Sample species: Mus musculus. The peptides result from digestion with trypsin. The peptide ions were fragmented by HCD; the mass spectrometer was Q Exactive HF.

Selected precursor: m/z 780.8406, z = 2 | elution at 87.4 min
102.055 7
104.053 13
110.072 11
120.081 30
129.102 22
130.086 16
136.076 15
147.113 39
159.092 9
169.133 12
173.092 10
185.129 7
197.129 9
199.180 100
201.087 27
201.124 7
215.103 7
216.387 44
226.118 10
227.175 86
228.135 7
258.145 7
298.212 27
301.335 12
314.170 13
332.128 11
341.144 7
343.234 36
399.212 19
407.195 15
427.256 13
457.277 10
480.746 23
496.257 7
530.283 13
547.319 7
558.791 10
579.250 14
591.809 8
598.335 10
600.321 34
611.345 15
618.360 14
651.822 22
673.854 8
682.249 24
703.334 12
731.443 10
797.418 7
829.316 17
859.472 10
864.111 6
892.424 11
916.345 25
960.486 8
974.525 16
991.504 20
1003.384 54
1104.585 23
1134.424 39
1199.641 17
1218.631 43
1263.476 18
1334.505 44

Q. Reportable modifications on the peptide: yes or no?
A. Nope.

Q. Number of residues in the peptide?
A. The peptide is 14 residues long.

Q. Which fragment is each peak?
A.
y1 +K 147.113
y3 +ME 407.195
y6 +CGD 682.249
y7 +F 829.316
y8 +S 916.345
y9 +S 1003.384
y10 +M 1134.424
y11 +E 1263.476
y12 +A 1334.505
b2 +LL 227.175
b3 +A 298.212
b4 +E 427.256
y1-H2O 129.102
y1-NH3 130.086
y2-H2O 258.145
a2 199.180
int. AE-CO 173.092
int. LA 185.129
int. AE 201.087
int. LAE 314.170
int. AEM 332.128
imm. E 102.055
imm. M 104.053
imm. F 120.081

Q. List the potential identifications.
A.
1. LLAEMSSFCGDMEK [very strong, 99%]

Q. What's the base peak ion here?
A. The signal at m/z 199.180 is annotated a2: the first 2 residues (LL), charge 1+, minus CO.

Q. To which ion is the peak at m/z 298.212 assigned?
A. Peak m/z 298.212 -> b3: the first 3 residues (LLA), charge 1+.

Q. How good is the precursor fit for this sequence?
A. Against the calculated m/z of 780.8408, the error is -0.2 ppm.

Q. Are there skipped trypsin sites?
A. Zero.